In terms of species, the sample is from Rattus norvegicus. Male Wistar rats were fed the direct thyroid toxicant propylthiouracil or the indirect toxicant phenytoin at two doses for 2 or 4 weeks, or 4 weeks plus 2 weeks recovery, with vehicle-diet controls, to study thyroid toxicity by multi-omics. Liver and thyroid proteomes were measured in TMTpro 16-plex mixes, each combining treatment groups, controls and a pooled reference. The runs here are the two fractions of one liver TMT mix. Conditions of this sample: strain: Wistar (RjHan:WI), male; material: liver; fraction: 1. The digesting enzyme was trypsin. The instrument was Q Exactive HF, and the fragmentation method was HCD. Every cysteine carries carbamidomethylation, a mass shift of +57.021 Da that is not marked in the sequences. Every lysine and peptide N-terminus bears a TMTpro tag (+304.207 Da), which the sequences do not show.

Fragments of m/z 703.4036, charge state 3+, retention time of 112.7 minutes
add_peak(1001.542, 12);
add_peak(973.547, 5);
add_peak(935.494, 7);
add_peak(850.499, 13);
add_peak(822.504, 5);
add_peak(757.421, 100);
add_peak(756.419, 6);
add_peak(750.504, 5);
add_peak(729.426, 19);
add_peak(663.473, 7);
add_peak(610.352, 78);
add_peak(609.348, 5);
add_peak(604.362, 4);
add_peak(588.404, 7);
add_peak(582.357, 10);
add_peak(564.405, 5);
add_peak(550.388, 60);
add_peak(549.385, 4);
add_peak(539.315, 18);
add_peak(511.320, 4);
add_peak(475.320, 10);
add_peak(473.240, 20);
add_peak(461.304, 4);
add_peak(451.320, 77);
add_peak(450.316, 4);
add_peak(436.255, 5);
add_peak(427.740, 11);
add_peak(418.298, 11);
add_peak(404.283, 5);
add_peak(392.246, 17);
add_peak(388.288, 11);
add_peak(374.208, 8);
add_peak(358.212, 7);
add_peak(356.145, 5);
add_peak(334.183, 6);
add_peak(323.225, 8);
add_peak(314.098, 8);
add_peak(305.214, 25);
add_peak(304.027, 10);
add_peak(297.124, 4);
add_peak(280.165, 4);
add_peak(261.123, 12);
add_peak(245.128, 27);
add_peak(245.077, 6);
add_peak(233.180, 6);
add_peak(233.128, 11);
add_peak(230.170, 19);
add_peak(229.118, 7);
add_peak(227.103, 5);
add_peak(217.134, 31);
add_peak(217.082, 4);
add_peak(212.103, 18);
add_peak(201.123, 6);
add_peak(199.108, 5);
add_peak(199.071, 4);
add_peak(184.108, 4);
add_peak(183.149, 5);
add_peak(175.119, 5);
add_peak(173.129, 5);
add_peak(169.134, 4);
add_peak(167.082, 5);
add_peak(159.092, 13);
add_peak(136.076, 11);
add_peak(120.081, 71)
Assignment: SFAFPFLDESIVK
ID confidence: very strong, 99%
Alternative assignments: n/a
Calculated monoisotopic mass: 2107.1851 Da; Cleavages seen: 9 of 12; From protein: Flavin-containing monooxygenase 1 (Fmo1, P36365); Species: Rattus norvegicus; Observed mass: 2107.189 Da; Stretches of unproven order: P5-F6, L7-E9
Identified fragments:
add_peak(1001.542, 12) "b6";
add_peak(973.547, 5) "a6";
add_peak(935.494, 7) "n/a";
add_peak(850.499, 13) "n/a";
add_peak(822.504, 5) "n/a";
add_peak(757.421, 100) "b4";
add_peak(756.419, 6) "n/a";
add_peak(750.504, 5) "y4";
add_peak(729.426, 19) "a4";
add_peak(663.473, 7) "y3";
add_peak(610.352, 78) "b3";
add_peak(609.348, 5) "n/a";
add_peak(604.362, 4) "n/a";
add_peak(588.404, 7) "n/a";
add_peak(582.357, 10) "a3";
add_peak(564.405, 5) "n/a";
add_peak(550.388, 60) "y2";
add_peak(549.385, 4) "n/a";
add_peak(539.315, 18) "b2";
add_peak(511.320, 4) "a2";
add_peak(475.320, 10) "n/a";
add_peak(473.240, 20) "int PFLD";
add_peak(461.304, 4) "n/a";
add_peak(451.320, 77) "y1";
add_peak(450.316, 4) "n/a";
add_peak(436.255, 5) "n/a";
add_peak(427.740, 11) "n/a";
add_peak(418.298, 11) "n/a";
add_peak(404.283, 5) "n/a";
add_peak(392.246, 17) "b1";
add_peak(388.288, 11) "n/a";
add_peak(374.208, 8) "n/a";
add_peak(358.212, 7) "int PFL";
add_peak(356.145, 5) "n/a";
add_peak(334.183, 6) "n/a";
add_peak(323.225, 8) "n/a";
add_peak(314.098, 8) "n/a";
add_peak(305.214, 25) "whole tag";
add_peak(304.027, 10) "n/a";
add_peak(297.124, 4) "n/a";
add_peak(280.165, 4) "n/a";
add_peak(261.123, 12) "n/a";
add_peak(245.128, 27) "int FP";
add_peak(245.077, 6) "int DE";
add_peak(233.180, 6) "n/a";
add_peak(233.128, 11) "n/a";
add_peak(230.170, 19) "n/a";
add_peak(229.118, 7) "int LD";
add_peak(227.103, 5) "n/a";
add_peak(217.134, 31) "int FP-CO";
add_peak(217.082, 4) "int ES";
add_peak(212.103, 18) "n/a";
add_peak(201.123, 6) "int SI";
add_peak(199.108, 5) "n/a";
add_peak(199.071, 4) "int ES-H2O";
add_peak(184.108, 4) "n/a";
add_peak(183.149, 5) "n/a";
add_peak(175.119, 5) "n/a";
add_peak(173.129, 5) "int SI-CO";
add_peak(169.134, 4) "n/a";
add_peak(167.082, 5) "n/a";
add_peak(159.092, 13) "n/a";
add_peak(136.076, 11) "n/a";
add_peak(120.081, 71) "imm. F"